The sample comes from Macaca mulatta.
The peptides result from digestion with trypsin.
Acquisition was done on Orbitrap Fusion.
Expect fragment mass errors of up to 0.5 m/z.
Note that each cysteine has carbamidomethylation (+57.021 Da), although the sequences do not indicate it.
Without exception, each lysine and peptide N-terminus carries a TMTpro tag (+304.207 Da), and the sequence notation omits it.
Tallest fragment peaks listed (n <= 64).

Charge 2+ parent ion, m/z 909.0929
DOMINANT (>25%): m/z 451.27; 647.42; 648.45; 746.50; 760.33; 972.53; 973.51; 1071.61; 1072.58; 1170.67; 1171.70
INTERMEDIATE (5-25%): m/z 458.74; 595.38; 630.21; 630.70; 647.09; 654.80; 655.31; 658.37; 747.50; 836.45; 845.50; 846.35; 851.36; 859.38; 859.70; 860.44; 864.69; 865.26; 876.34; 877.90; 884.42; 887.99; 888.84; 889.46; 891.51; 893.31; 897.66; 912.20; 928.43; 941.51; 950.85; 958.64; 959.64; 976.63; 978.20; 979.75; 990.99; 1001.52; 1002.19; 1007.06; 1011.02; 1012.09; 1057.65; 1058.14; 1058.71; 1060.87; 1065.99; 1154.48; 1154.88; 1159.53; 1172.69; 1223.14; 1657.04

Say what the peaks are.
451.27: y1
647.42: y3
648.45: y3 M+1
746.50: y4
747.50: y4 M+1
760.33: b4
845.50: y5
859.38: b5
941.51: y6-NH3
958.64: y6
959.64: y6 M+1
972.53: b6
1057.65: y7
1071.61: b7
1072.58: b7 M+1
1170.67: b8
1171.70: b8 M+1

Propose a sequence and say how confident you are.
IENVVLVVPVK
Match probability: 0.99

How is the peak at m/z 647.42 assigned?
Peak m/z 647.42 -> y3: the last 3 residues (PVK), charge 1+.